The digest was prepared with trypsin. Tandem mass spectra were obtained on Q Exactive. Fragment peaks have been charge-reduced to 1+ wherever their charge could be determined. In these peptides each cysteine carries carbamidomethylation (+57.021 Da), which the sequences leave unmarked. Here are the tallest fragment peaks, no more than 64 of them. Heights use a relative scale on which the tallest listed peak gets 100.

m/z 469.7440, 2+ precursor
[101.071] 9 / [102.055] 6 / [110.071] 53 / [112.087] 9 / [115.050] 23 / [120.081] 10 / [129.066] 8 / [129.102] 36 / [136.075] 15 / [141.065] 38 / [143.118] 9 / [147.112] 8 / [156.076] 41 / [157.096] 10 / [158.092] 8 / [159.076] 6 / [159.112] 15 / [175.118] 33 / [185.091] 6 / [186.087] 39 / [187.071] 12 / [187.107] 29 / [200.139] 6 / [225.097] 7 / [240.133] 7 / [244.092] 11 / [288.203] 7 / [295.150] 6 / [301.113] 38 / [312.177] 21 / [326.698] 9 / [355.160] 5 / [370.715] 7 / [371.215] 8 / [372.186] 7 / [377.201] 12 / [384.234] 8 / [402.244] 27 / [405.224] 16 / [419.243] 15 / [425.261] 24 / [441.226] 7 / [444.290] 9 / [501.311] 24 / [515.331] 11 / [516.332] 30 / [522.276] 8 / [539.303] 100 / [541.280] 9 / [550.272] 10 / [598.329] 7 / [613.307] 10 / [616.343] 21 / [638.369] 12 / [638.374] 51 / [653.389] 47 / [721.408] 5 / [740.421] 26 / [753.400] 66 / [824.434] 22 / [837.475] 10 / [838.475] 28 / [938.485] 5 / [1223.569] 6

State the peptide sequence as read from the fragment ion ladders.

Converting the precursor at m/z 469.7440 (2+) to neutral mass gives 937.473 Da.

y series | from C-terminus | start H2O + H+ (19.018):
y1 156.076: +137.058 = H
y2 312.177: +156.101 = R
y3 425.261: +113.084 = L/I
y4 539.303: +114.042 = N
y5 638.374: +99.071 = V
y6 753.400: +115.026 = D
y7 824.434: +71.034 = A
Subtracting the last y ion from MH+: 114.05 = a gap consistent with N, or G + G

b series, read from the N-terminus, starting from a proton (1.007):
b(n) 115.050: +114.043 = a gap consistent with N, or G + G
b(n) 186.087: +71.037 = A
b(n) 301.113: +115.026 = D

Putting the steps together: {114.043}ADVNLRH. This is not a full sequence. Mass does not tell L from I, so L stands for either.

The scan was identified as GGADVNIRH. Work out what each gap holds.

114.043: GG, 114.043 by calculation
The peptide's calculated mass is 937.473 Da.

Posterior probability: 0.99
Fragment assignments:
| m/z | ion |
|---|---|
| 156.076 | y1 |
| 312.177 | y2 |
| 425.261 | y3 |
| 539.303 | y4 |
| 638.374 | y5 |
| 753.400 | y6 |
| 377.201 | y6 2+ |
| 824.434 | y7 |
| 115.050 | b2 |
| 186.087 | b3 |
| 301.113 | b4 |
| 295.150 | y2-NH3 |
| 522.276 | y4-NH3 |
| 158.092 | a3 |
| 101.071 | int. GA-CO |
| 129.066 | int. GA |
| 159.076 | int. AD-CO |
| 187.071 | int. AD |
| 244.092 | int. GAD |
| 384.234 | int. NIR |
| 110.071 | H immonium |
| 112.087 | R-NH3 immonium |